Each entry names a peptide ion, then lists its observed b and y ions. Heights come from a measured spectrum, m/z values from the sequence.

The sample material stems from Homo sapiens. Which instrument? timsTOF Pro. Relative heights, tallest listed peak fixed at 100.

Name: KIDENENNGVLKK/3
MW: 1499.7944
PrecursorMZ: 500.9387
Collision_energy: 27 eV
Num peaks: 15
242.186 27 b2
275.208 73 y2
357.213 46 b3
388.292 49 y3
486.256 31 b4
544.382 16 y5
557.262 62 b10 2+
600.299 28 b5
658.425 12 y6
677.852 44 b12 2+
686.857 100 y12 2+
729.341 72 b6
843.384 48 b7
1014.449 14 b9
1226.601 60 b11

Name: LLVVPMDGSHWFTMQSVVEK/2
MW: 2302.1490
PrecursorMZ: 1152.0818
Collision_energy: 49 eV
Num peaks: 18
227.175 58 b2
326.244 90 b3
375.224 26 y3
425.312 100 b4
474.292 15 y4
561.324 23 y5
653.405 10 b6
689.383 30 y6
768.432 16 b7
820.423 36 y7
825.454 25 b8
921.471 7 y8
1049.545 19 b10
1068.539 24 y9
1235.624 32 b11
1254.619 5 y10
1391.678 5 y11
1535.731 11 y13

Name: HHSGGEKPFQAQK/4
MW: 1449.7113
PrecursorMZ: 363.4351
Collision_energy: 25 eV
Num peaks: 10
275.125 78 b2
275.171 43 y2
346.208 72 y3
415.699 100 b8 2+
474.267 52 y4
489.233 55 b9 2+
605.243 57 b6
621.336 36 y5
718.388 27 y6
733.338 24 b7

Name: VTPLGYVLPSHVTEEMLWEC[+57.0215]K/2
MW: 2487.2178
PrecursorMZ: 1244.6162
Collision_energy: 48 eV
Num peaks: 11
307.143 100 y2
436.186 66 y3
622.265 20 y4
631.345 49 b6
730.413 26 b7
735.349 21 y5
843.497 32 b8
1027.582 10 b10
1164.641 55 b11
1263.710 41 b12
1645.735 23 y13

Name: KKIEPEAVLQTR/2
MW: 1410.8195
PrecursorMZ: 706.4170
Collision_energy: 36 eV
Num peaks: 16
257.197 63 b2
276.167 56 y2
370.281 78 b3
404.225 56 y3
499.324 100 b4
517.309 46 y4
616.378 33 y5
687.415 37 y6
796.456 17 b7
816.457 60 y7
895.525 8 b8
913.510 62 y8
1008.609 39 b9
1042.553 21 y9
1136.667 28 b10
1155.637 38 y10